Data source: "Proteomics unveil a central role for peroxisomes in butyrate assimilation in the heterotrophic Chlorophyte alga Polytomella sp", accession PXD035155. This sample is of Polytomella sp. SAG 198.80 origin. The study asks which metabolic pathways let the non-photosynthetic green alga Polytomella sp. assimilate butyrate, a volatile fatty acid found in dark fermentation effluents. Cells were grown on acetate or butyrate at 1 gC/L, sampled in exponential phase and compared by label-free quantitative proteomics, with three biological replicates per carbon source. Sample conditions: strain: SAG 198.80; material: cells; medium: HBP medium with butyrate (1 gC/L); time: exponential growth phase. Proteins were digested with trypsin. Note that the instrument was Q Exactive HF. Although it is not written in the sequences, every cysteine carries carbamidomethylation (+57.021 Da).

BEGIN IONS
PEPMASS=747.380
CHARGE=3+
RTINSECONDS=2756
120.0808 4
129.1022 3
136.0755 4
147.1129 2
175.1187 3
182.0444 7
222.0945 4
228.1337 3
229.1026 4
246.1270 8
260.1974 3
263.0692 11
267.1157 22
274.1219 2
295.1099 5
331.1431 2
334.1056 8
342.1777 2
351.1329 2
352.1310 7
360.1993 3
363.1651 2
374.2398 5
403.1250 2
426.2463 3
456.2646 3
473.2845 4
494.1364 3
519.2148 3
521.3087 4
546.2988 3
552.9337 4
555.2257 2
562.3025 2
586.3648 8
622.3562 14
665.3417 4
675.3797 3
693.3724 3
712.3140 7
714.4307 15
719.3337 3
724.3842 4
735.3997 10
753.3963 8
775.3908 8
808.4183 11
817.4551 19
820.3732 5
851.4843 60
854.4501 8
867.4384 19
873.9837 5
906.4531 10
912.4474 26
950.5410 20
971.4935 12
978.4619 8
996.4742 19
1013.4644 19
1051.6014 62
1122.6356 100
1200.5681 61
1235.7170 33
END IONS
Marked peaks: 175.1187 [y1]; 228.1337 [int LN]; 246.1270 [int CL-CO]; 263.0692 [b2]; 274.1219 [int CL]; 331.1431 [int CLG]; 334.1056 [b3]; 342.1777 [int LNN]; 360.1993 [y3]; 426.2463 [y7^2]; 473.2845 [y4]; 494.1364 [b4]; 586.3648 [y5]; 675.3797 [y12^2]; 714.4307 [y6]; 817.4551 [y15^2]; 851.4843 [y7]; 950.5410 [y8]; 1051.6014 [y9]; 1122.6356 [y10]; 1235.7170 [y11]
Possible peptides:
1. DM(ox)ACLGLNNLATVHQLLANR, 0.99
Modified residues: oxidation on M2
Molecular formula: C93H158N30O30S2
Backbone bonds with an ion: 15 of 19
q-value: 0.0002
Residues whose order the peaks leave open: D1-M2, G6-N8, A18-N19